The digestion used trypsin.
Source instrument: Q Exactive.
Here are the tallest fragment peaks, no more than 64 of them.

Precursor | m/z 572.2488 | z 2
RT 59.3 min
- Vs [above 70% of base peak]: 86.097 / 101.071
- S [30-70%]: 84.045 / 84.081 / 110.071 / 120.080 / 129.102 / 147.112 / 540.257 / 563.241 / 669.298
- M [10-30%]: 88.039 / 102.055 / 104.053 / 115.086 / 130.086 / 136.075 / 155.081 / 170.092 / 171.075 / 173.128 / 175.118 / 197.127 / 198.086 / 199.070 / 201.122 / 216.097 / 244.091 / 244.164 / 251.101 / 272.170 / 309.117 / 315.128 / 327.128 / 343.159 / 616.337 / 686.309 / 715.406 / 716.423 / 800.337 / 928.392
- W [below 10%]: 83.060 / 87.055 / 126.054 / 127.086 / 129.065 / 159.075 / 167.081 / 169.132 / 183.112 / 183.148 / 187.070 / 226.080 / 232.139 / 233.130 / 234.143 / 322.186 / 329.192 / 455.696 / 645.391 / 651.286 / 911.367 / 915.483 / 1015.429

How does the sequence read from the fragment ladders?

Converting the precursor at m/z 572.2488 (2+) to neutral mass gives 1142.483 Da.

Stepping through the y ions from the C-terminus, beginning from water plus a proton (19.018):
y1 175.118: +156.100 = R
y2 322.186: +147.068 = F
y4 540.257: +218.071 = a gap that may be A + M(+15.99), or M + S (this step gives no order)
y5 669.298: +129.041 = E
y6 800.337: +131.039 = M
y7 928.392: +128.055 = Q
y8 1015.429: +87.037 = S
MH+ exceeds the last y ion by 128.06, corresponding to Q

These steps get as far as QSQME<gap 218.071>FR, leaving the gaps open.

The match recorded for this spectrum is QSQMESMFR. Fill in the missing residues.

SM accounts for the 218.071 gap (calc. 218.073).
Total: 1142.485 Da calculated, 1142.483 Da from the precursor.

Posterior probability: 99%
Fragment annotation:
84.045  Imm-E-H2O
101.071  a1
102.055  Imm-E
104.053  Imm-M
120.080  Imm-F
175.118  y1
198.086  b2-H2O
199.070  b2-NH3
216.097  b2
322.186  y2
327.128  b3-NH3
455.696  y7-H2O^2
540.257  y4
563.241  parent-H2O^2
651.286  y5-H2O
669.298  y5
800.337  y6
911.367  y7-NH3
928.392  y7
1015.429  y8